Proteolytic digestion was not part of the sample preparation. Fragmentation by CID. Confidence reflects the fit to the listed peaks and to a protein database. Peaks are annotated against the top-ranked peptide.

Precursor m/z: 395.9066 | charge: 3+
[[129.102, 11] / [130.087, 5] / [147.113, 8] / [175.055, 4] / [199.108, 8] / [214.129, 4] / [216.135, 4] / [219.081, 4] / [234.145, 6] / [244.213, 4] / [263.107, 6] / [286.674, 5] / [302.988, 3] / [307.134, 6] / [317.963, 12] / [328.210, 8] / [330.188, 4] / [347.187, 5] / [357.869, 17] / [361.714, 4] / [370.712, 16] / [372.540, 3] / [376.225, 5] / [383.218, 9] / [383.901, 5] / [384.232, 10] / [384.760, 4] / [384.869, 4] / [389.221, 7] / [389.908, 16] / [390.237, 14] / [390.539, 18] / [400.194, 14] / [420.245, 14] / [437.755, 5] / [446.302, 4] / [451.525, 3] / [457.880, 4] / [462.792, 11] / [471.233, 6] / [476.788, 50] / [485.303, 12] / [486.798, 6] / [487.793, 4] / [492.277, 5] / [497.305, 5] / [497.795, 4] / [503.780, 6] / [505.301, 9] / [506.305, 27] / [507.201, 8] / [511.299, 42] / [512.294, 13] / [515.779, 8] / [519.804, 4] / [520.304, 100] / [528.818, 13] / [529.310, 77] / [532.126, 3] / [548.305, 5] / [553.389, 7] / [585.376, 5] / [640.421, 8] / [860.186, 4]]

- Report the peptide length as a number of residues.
  It contains 11 residues.

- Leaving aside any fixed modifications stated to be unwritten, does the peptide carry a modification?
  No, nothing to report.

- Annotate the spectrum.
  y1-H2O at 129.102; y1-NH3 at 130.087; y1 at 147.113; b2 at 214.129; y2-H2O at 216.135; y2 at 234.145; b7++ at 370.712; y7-H2O++ at 384.760; p-H2O+++ at 389.908; b4 at 400.194; b8++ at 420.245; y4 at 446.302; b5 at 471.233; b9++ at 476.788; y9++ at 486.798; b10-H2O++ at 511.299; b10++ at 520.304; y5-NH3 at 585.376

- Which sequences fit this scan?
  GRADALRVLSK
Estimated confidence: near certain, 99%

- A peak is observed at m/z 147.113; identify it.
  Peak m/z 147.113 -> y1: the last residue (K), charge 1+.